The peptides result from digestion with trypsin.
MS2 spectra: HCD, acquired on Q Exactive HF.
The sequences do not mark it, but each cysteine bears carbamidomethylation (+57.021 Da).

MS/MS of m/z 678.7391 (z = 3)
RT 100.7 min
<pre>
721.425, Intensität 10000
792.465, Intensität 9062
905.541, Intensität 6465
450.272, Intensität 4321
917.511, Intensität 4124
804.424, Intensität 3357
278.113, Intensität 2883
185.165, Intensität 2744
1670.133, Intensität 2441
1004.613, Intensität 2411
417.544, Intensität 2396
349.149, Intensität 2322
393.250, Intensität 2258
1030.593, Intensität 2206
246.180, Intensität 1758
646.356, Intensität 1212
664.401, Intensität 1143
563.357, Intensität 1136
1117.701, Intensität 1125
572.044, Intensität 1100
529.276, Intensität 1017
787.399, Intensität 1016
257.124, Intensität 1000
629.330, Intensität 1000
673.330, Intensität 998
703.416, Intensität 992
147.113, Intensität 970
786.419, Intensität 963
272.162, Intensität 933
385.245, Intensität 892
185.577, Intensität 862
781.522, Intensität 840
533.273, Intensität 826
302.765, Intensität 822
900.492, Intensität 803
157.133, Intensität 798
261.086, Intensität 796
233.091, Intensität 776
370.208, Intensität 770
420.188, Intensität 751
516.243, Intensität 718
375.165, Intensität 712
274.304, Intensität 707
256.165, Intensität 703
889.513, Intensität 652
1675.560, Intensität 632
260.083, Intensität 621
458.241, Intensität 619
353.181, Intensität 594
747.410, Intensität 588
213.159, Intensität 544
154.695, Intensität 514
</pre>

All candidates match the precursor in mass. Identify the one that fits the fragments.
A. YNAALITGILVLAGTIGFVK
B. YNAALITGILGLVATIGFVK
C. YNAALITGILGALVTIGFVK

Candidate A, YNAALITGILVLAGTIGFVK.

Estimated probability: 0.99
Peak identities: 147.113 = y1 +K, 246.180 = y2 +V, 393.250 = y3 +F, 450.272 = y4 +G, 563.357 = y5 +I, 664.401 = y6 +T, 721.425 = y7 +G, 792.465 = y8 +A, 905.541 = y9 +L, 1004.613 = y10 +V, 1117.701 = y11 +L, 278.113 = b2 +YN, 349.149 = b3 +A, 420.188 = b4 +A, 533.273 = b5 +L, 646.356 = b6 +I, 747.410 = b7 +T, 804.424 = b8 +G, 917.511 = b9 +I, 1030.593 = b10 +L, 703.416 = y7-H2O, 261.086 = b2-NH3, 516.243 = b5-NH3, 629.330 = b6-NH3, 786.419 = b8-H2O, 787.399 = b8-NH3, 900.492 = b9-NH3, 889.513 = a9, 185.165 = int(LV-CO), 213.159 = int(LV), 256.165 = int(AAL), 257.124 = int(NAA), 272.162 = int(ITG), 370.208 = int(NAAL), 385.245 = int(LITG)